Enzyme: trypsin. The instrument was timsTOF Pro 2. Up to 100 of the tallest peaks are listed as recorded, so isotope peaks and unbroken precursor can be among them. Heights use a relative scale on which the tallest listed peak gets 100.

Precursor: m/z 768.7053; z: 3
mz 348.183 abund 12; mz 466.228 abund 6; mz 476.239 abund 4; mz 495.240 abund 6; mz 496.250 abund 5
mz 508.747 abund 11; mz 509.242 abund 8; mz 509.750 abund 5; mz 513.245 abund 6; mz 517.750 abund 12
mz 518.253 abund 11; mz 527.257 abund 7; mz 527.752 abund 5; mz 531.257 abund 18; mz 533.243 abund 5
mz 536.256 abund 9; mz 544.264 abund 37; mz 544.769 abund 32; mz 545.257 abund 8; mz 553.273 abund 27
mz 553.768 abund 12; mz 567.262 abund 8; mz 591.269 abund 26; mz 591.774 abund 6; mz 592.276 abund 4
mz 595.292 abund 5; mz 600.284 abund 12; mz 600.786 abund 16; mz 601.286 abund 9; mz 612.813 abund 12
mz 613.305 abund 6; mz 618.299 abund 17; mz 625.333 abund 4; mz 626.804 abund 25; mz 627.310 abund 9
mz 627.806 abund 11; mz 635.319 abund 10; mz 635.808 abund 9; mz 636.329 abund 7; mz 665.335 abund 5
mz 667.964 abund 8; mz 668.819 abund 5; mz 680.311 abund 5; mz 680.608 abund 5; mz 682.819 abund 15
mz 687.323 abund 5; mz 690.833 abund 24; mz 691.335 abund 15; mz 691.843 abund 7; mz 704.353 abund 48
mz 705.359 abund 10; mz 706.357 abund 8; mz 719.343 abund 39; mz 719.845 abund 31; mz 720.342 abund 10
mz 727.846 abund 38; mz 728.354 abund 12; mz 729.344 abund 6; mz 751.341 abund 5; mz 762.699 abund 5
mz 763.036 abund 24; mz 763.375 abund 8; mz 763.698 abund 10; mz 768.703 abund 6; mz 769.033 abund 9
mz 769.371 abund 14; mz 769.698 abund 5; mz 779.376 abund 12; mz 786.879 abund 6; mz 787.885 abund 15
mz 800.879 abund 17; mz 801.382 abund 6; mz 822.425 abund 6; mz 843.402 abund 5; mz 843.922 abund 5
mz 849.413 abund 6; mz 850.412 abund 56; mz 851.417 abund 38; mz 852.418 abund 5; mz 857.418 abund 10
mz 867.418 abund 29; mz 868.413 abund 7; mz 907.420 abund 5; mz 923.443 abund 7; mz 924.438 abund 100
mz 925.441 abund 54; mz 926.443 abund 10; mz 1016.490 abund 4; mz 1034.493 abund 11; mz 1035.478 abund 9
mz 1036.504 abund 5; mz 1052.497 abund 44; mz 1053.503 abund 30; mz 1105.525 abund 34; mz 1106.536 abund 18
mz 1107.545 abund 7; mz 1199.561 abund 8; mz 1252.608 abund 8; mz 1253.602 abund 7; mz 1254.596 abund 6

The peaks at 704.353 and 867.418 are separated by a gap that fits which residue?
Subtraction gives 163.065, which matches the residue mass of tyrosine (Y) (163.063).

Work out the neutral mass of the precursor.
2303.094 Da, where the mass equals 3 times (m/z − 1.00728).

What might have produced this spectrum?
NAALHGTNAPSAFQGYLDQSNK (0.99)

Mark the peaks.
348.18 [y3] | 476.24 [y4] | 508.75 [b11-H2O^2] | 509.24 [b11-NH3^2] | 517.75 [b11^2] | 518.25 [b11^2 M+1] | 531.26 [PSAFQ internal] | 544.26 [b12-H2O^2] | 544.77 [b12-H2O^2 M+1] | 553.27 [b12^2] | 591.27 [y5] | 592.28 [y5 M+1] | 600.28 [y10^2] | 600.79 [y10^2 M+1] | 601.29 [y10^2 M+2] | 618.30 [b13-NH3^2] | 626.80 [b13^2] | 627.31 [b13^2 M+1] | 635.81 [y11^2] | 665.34 [b7] | 687.32 [y6-NH3] | 690.83 [b14^2] | 691.34 [b14^2 M+1] | 691.84 [b14^2 M+2] | 704.35 [y6] | 705.36 [y6 M+1] | 706.36 [y6 M+2] | 719.34 [b15^2] | 719.85 [b15^2 M+1] | 720.34 [b15^2 M+2] | 727.85 [y13^2] | 728.35 [y13^2 M+1] | 762.70 [parent-H2O^3] | 763.04 [parent-NH3^3] | 763.38 [parent-NH3^3 M+1] | 768.70 [parent^3] | 769.03 [parent^3 M+1] | 769.37 [parent^3 M+2] | 779.38 [b8] | 800.88 [b16^2] | 801.38 [b16^2 M+1] | 849.41 [y7-H2O] | 850.41 [b9] | 851.42 [b9 M+1] | 852.42 [b9 M+2] | 857.42 [b17^2] | 867.42 [y7] | 907.42 [y8-NH3] | 924.44 [y8] | 925.44 [y8 M+1] | 926.44 [y8 M+2] | 1016.49 [b11-H2O] | 1034.49 [b11] | 1035.48 [y9-NH3] | 1052.50 [y9] | 1053.50 [y9 M+1] | 1105.53 [b12] | 1106.54 [b12 M+1] | 1107.55 [b12 M+2] | 1199.56 [y10] | 1252.61 [b13] | 1253.60 [b13 M+1] | 1254.60 [b13 M+2]